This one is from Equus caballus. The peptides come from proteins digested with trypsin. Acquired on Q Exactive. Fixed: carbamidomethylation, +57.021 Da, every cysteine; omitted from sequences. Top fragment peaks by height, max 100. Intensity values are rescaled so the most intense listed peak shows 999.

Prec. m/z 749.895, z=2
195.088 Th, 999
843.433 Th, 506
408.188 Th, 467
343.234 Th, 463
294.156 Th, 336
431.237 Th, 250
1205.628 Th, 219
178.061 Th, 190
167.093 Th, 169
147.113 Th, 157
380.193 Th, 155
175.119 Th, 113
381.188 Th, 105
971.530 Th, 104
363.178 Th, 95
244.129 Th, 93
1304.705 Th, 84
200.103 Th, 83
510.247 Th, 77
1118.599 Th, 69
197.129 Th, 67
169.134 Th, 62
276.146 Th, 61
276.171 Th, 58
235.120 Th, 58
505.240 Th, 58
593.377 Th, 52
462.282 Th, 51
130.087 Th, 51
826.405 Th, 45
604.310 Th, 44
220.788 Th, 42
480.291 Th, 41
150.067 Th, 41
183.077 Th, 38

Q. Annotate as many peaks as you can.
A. 175.119 y1, 431.237 y3, 843.433 y7, 971.530 y8, 1118.599 y9, 1205.628 y10, 1304.705 y11, 195.088 b2, 294.156 b3, 381.188 b4, 826.405 y7-NH3, 276.146 b3-H2O, 363.178 b4-H2O, 510.247 b5-H2O, 167.093 a2, 276.171 FK internal

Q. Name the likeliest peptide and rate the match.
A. GHVSFKPSLDQQR (confidence 0.99)

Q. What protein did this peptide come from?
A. Inter-alpha-trypsin inhibitor heavy chain H3 (ITIH3, F7AE68), residues 215 to 227.